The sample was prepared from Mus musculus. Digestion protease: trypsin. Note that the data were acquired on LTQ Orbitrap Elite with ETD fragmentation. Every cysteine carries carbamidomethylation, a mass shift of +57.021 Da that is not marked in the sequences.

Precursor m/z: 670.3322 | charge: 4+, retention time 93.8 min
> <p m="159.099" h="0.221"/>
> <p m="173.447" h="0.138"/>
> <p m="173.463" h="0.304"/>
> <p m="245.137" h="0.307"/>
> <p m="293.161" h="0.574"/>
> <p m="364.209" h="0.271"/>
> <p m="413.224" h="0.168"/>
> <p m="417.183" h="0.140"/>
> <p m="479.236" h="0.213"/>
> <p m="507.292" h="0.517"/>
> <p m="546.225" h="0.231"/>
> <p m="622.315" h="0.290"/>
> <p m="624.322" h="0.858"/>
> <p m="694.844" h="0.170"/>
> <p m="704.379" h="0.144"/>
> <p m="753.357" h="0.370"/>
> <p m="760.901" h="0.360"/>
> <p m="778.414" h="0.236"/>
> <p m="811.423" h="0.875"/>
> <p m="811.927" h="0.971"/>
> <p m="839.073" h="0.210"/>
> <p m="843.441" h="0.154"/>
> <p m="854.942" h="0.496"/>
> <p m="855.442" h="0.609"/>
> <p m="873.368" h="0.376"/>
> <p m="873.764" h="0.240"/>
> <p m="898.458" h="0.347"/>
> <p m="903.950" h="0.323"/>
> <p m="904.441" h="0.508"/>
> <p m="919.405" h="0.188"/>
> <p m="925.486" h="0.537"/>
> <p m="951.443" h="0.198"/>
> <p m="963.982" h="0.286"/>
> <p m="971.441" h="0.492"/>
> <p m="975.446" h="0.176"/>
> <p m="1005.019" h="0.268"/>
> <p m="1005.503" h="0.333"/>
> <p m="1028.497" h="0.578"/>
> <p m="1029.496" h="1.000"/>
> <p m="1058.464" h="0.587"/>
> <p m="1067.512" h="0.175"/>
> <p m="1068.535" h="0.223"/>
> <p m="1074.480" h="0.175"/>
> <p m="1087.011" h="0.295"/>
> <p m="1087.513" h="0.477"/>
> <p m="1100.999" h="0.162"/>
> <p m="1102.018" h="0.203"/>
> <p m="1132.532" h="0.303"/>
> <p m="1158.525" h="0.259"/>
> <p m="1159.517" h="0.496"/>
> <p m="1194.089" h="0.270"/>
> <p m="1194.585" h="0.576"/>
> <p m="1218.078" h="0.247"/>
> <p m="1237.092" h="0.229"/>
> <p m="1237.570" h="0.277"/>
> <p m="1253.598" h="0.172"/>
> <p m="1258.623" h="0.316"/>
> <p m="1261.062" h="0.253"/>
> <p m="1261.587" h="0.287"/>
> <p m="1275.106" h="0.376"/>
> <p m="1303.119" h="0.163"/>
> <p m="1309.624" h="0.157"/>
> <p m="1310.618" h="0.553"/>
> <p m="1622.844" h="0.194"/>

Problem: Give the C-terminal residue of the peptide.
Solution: Residue: lysine (K).

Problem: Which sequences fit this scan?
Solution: FQTLDRFRDIPNTSSMENPAPNK
Est. probability: 99%

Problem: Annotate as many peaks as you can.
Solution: 245.137: z2; 293.161: c2; 413.224: z4; 507.292: c4; 622.315: c5; 624.322: z6; 753.357: z7; 760.901: c12++; 778.414: c6; 811.423: c13++; 811.927: c13++ iso1; 839.073: z22+++; 854.942: c14++; 855.442: c14++ iso1; 898.458: c15++; 925.486: c7; 951.443: z17++; 963.982: c16++; 971.441: z9; 1028.497: c17++; 1029.496: z18++; 1058.464: z10; 1074.480: y10; 1087.011: z19++; 1087.513: z19++ iso1; 1159.517: z11; 1194.089: z21++; 1194.585: z21++ iso1; 1218.078: c21++; 1275.106: c22++

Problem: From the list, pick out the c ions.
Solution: c2, c4, c5, c6, c7, c12, c13, c14, c15, c16, c17, c21 and c22.

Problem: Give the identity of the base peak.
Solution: Peak m/z 1029.496 -> z18++: the last 18 residues (RFRDIPNTSSMENPAPNK), charge 2+.

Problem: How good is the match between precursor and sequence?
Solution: Using the theoretical m/z of 670.3302, one obtains an error of +2.9 ppm.

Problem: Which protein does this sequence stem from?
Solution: Adhesion G protein-coupled receptor B3 (Adgrb3, Q80ZF8), residues 1445 to 1467; number of other genes with the same peptide: 1.